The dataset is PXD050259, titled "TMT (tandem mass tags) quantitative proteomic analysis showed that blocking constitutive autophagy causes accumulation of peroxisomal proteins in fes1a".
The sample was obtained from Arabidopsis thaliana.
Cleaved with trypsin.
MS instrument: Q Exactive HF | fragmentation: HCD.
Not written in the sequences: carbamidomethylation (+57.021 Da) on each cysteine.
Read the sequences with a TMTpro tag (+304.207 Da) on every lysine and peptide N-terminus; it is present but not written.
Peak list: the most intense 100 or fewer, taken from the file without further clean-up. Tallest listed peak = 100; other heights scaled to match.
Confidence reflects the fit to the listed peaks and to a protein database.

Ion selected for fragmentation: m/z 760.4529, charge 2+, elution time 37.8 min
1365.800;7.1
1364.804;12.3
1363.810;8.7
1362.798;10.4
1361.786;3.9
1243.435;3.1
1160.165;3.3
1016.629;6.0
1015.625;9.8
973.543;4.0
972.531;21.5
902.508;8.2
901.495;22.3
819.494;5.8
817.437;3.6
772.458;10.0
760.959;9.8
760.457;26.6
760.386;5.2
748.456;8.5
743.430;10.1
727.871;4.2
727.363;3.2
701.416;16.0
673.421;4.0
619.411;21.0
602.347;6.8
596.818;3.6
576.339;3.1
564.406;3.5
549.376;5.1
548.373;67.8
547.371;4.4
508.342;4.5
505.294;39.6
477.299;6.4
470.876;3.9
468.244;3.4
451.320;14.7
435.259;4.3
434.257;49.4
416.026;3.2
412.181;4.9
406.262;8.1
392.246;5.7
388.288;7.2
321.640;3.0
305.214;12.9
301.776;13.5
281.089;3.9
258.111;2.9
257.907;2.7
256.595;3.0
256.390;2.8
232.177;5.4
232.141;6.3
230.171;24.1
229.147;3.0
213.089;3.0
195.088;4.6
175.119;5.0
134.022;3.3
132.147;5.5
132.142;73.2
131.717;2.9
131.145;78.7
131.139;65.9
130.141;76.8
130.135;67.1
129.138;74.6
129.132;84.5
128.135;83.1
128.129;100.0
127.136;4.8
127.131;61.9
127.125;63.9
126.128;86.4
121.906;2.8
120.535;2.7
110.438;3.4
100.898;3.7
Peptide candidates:
  EAPVAEAPK | near certain
Modified residues: only the fixed ones | Chemical formula: C56[13C]14H116N12[15N]4O20 | Precursor error: +0.6 ppm | Bond coverage: 8 of 8 | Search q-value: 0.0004 | Neutral mass: 1518.891 Da
Annotated peaks: 451.320: y1; 548.373: y2; 619.411: y3; 748.456: y4; 819.494: y5; 434.257: b1; 505.294: b2; 602.347: b3; 701.416: b4; 772.458: b5; 901.495: b6; 972.531: b7; 406.262: a1; 477.299: a2; 673.421: a4; 760.457: parent(2+); 468.244: int(PVAEA); 305.214: intact tag; 126.128: reporter; 127.125: reporter; 127.131: reporter; 127.136: reporter; 128.129: reporter; 128.135: reporter; 129.132: reporter; 129.138: reporter; 130.135: reporter; 130.141: reporter; 131.139: reporter; 131.145: reporter; 132.142: reporter; 132.147: reporter; 435.259: b1 M+1; 549.376: y2 M+1; 760.959: parent(2+) M+1; 973.543: b7 M+1